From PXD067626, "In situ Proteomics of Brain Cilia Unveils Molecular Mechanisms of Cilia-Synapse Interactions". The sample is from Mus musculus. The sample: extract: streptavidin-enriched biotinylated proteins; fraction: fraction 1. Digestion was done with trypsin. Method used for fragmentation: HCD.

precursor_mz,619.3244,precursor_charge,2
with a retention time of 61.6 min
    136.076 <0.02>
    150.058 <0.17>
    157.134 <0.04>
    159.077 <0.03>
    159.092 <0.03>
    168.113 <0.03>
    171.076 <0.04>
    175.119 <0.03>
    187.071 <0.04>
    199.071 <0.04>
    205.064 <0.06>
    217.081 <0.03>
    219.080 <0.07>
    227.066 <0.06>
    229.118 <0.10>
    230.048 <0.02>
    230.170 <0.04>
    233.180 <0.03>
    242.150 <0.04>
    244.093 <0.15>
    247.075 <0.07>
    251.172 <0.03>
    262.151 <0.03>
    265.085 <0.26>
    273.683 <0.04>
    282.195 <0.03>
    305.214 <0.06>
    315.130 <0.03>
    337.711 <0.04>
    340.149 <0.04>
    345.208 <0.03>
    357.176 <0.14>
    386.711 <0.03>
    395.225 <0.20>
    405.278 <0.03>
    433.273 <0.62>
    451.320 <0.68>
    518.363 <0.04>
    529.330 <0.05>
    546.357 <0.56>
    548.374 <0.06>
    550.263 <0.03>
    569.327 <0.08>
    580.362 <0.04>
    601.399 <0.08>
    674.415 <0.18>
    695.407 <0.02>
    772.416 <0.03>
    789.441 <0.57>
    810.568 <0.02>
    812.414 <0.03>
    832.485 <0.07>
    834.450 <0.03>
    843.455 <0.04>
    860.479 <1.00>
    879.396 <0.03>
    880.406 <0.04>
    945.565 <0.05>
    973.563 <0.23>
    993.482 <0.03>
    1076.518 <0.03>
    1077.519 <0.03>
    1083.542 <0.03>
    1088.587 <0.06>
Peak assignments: 150.06 [y1 +M] | 265.09 [y2 +D] | 433.27 [b1 +[+304.2071]-Q] | 546.36 [b2 +I] | 674.42 [b3 +Q] | 789.44 [b4 +D] | 860.48 [b5 +A] | 973.56 [b6 +I] | 1088.59 [b7 +D] | 247.08 [y2-H2O] | 529.33 [b2-NH3] | 772.42 [b4-NH3] | 843.46 [b5-NH3] | 405.28 [a1] | 518.36 [a2] | 832.49 [a5] | 945.57 [a6] | 159.08 [DA-CO internal] | 187.07 [DA internal] | 229.12 [ID internal] | 242.15 [IQ internal] | 244.09 [QD internal] | 315.13 [QDA internal] | 357.18 [IQD internal] | 305.21 [whole tag]
Peptide call: [+304.2071]-QIQDAIDM (prob. 99%)
Precursor mass error: -0.2 ppm; Explained intensity: 67%; Source protein: ATP synthase peripheral stalk subunit b, mitochondrial (Atp5pb, Q9CQQ7); Residues: 145-152; Organism: Mus musculus; Measured neutral mass: 1236.634 Da; Cleavage: one end was not made by the enzyme